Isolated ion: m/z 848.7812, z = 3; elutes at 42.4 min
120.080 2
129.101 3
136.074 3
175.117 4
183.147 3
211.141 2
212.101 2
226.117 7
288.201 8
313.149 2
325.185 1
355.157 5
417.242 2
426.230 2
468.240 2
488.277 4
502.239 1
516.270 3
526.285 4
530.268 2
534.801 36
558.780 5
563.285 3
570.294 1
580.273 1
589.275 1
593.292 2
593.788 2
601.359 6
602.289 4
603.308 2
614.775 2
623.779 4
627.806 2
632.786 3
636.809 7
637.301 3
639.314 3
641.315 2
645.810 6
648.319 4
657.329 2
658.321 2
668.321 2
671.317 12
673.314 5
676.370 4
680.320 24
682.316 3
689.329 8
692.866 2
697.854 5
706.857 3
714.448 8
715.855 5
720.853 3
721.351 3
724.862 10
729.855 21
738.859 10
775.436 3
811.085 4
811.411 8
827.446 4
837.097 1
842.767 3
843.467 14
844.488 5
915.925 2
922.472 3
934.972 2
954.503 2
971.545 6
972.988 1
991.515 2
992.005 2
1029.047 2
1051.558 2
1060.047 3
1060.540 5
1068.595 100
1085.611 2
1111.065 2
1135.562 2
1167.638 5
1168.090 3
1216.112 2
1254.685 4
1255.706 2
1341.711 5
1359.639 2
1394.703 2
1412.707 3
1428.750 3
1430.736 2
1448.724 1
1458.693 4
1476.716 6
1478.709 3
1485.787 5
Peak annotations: none made
Plausible peptides: unidentified
Neutral mass: 2543.322 Da

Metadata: Cleaved with trypsin. Which instrument and fragmentation? Orbitrap Exploris 480 and HCD.